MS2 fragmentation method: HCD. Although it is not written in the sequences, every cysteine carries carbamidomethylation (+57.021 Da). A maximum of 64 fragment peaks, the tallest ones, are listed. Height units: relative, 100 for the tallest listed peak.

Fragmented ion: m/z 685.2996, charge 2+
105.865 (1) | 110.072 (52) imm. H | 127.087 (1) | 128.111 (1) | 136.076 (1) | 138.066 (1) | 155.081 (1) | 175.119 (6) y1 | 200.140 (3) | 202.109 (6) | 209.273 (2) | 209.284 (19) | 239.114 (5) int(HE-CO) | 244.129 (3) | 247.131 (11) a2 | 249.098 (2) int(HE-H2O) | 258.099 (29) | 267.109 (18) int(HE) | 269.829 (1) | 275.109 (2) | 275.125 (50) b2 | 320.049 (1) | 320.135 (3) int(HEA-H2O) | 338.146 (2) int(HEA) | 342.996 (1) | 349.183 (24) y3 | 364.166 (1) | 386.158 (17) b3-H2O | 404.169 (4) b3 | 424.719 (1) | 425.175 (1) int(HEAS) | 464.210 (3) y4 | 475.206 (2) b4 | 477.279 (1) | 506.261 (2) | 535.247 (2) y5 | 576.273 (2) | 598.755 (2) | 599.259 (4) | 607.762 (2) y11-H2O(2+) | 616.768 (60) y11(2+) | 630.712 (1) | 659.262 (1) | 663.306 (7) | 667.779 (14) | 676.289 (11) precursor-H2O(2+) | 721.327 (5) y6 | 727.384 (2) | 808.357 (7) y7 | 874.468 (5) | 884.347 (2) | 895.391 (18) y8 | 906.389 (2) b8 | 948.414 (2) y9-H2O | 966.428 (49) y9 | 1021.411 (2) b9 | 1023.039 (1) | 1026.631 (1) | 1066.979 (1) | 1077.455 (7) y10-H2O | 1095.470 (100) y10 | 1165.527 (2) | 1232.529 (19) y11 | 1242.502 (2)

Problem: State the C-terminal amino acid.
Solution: Arginine (R)

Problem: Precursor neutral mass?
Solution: M = (m/z − 1.00728) × 2 = 1368.585 Da.

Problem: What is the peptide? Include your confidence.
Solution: HHEASSWADSSR (confidence 0.99)

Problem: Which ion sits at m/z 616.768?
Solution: Ion y11(2+) is the peak at m/z 616.768: the last 11 residues (HEASSWADSSR), charge 2+.